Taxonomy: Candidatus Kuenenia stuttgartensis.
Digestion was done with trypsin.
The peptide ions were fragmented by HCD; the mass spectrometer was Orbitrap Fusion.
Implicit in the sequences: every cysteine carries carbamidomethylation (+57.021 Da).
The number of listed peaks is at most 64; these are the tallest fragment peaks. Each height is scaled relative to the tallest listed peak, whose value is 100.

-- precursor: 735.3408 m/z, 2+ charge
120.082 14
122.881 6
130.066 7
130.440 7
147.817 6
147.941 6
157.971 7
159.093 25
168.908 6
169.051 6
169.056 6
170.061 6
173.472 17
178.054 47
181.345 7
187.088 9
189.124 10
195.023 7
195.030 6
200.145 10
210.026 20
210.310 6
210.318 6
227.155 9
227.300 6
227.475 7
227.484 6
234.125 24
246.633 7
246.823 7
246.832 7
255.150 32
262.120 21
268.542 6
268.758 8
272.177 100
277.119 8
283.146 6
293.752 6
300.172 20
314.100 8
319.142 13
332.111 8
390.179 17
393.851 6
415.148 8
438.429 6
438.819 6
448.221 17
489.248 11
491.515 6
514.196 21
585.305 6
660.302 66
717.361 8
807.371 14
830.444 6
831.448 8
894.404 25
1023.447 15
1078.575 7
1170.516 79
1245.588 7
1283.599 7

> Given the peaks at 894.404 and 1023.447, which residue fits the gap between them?
Measured gap 129.043 versus residue mass 129.043: a match to glutamate (E).

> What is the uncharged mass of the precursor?
It comes to 1468.667 Da, via (m/z − 1.00728) × 2.

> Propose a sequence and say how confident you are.
WIFESFPDWDK, 99%

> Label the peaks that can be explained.
immonium F at 120.08; immonium W at 159.09; a2 at 272.18; internal FE at 277.12; b2 at 300.17; y3 at 448.22; internal PDWD at 514.20; y5 at 660.30; y6 at 807.37; y7 at 894.40; y8 at 1023.45; y9 at 1170.52; y10 at 1283.60